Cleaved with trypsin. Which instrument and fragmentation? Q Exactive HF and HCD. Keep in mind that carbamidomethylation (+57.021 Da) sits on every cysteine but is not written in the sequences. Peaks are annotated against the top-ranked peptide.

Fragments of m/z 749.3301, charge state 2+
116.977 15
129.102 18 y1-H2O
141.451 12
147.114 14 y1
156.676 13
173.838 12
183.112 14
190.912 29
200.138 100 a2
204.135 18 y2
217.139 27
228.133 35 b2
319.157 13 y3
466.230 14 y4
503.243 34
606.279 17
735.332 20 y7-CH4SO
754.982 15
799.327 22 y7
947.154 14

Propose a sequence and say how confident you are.
NIEENVEGM(+15.99)FDGK, probability 0.99

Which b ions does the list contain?
b2.

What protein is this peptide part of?
Glucose-6-phosphate isomerase (H312_01337, A0A059F2N0), residues 86 to 98.

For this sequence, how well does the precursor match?
The calculated m/z is 749.3299, so the error is +0.2 ppm.

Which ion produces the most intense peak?
m/z 200.138, ion a2, the first 2 residues (NI), charge 1+, minus CO.